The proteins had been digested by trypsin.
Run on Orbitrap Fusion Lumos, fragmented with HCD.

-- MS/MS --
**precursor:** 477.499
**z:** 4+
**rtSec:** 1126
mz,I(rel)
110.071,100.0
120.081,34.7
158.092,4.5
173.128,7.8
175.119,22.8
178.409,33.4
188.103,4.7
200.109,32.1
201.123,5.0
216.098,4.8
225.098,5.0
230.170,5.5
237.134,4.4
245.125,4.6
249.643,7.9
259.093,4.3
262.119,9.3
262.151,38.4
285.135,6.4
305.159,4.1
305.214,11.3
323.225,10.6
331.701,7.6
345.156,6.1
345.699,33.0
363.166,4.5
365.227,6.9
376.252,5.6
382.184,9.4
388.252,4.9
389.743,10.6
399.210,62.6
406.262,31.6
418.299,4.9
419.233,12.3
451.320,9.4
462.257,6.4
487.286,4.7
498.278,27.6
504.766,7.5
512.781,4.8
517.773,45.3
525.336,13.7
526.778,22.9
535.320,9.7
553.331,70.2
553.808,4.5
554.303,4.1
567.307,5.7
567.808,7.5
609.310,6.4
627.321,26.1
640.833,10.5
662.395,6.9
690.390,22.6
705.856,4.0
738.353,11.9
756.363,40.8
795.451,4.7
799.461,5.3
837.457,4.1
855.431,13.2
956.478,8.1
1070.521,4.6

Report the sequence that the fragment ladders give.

Precursor m/z 477.499 at 4+ works out to 1905.967 Da neutral mass.

y ladder, starting at 19.018 for water plus a proton, read from the C-terminus:
y1 175.119: +156.101 = R
y2 262.151: +87.032 = S
y3 399.210: +137.059 = H
y4 498.278: +99.068 = V
y5 627.321: +129.043 = E
y6 756.363: +129.042 = E
y7 855.431: +99.068 = V
y8 956.478: +101.047 = T
y9 1070.521: +114.043 = N
MH+ exceeds the last y ion by 836.45, corresponding to unidentified residues

b-ion ladder, read starting at the N-terminus, from a single proton (1.007):
b1 406.262: +405.255 = T with the terminal +304.21
b2 553.331: +147.069 = F
b3 690.390: +137.059 = H
b4 837.457: +147.067 = F

Peptide match (tmtpro)-TFHFNTVEEVHSR; calc. mass 1905.966 Da.

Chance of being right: 99%
Peak assignments:
  175.119 y(1)
  262.151 y(2)
  399.210 y(3)
  200.109 y(3)^2
  498.278 y(4)
  249.643 y(4)^2
  627.321 y(5)
  756.363 y(6)
  855.431 y(7)
  956.478 y(8)
  1070.521 y(9)
  406.262 b(1)
  553.331 b(2)
  690.390 b(3)
  345.699 b(3)^2
  837.457 b(4)
  419.233 b(4)^2
  526.778 b(6)^2
  640.833 b(8)^2
  158.092 y(1)-17
  245.125 y(2)-17
  382.184 y(3)-17
  305.159 y(5)-18^2
  738.353 y(6)-18
  535.320 b(2)-18
  517.773 b(6)-18^2
  567.307 b(7)-18^2
  525.336 a(2)
  662.395 a(3)
  173.128 int(TV-28)
  188.103 int(NT-28)
  201.123 int(TV)
  216.098 int(NT)
  225.098 int(HS)
  237.134 int(VH)
  259.093 int(EE)
  262.119 int(FN)
  285.135 int(FH)
  345.156 int(FNT-18)
  363.166 int(FNT)
  110.071 imm. H
  120.081 imm. F
  305.214 cleaved tag
  567.808 b(7)-18^2 M+1